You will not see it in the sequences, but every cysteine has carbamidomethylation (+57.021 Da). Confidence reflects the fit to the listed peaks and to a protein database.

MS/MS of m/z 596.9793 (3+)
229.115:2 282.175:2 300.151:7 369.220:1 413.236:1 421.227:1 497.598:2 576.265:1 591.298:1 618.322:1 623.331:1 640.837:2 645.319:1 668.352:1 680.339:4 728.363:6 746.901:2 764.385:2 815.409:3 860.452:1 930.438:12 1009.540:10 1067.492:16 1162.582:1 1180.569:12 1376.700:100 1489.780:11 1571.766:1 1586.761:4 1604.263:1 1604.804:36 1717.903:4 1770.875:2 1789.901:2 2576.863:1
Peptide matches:
#1 ALDIPVIHDFNHEIR (secure, 99%)
Calculated monoisotopic mass: 1787.9319 Da
Intensity explained: 83%
Cleavages seen: 10 of 14
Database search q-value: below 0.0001
Stretches of unproven order: P5-V6, H12-R15
Ion assignments:
229.115 2 int LD
282.175 2 n/a
300.151 7 b3+
369.220 1 n/a
413.236 1 b4+
421.227 1 n/a
497.598 2 n/a
576.265 1 n/a
591.298 1 prec-NH3+++
618.322 1 b11++
623.331 1 n/a
640.837 2 n/a
645.319 1 n/a
668.352 1 y5+
680.339 4 y11-NH3++
728.363 6 n/a
746.901 2 n/a
764.385 2 n/a
815.409 3 y6+
860.452 1 n/a
930.438 12 y7+
1009.540 10 n/a
1067.492 16 y8+
1162.582 1 y9-H2O+
1180.569 12 y9+
1376.700 100 y11+
1489.780 11 y12+
1571.766 1 n/a
1586.761 4 n/a
1604.263 1 n/a
1604.804 36 y13+
1717.903 4 y14+
1770.875 2 n/a
1789.901 2 n/a
2576.863 1 n/a

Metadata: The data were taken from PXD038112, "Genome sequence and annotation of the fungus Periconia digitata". The sample is from Periconia digitata. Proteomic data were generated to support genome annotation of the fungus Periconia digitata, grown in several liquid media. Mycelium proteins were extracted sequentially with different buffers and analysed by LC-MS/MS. The sample: strain: Y3 (CNCM I-4278); material: mycelium. The proteins underwent trypsin digestion. Spectra were acquired on timsTOF Pro.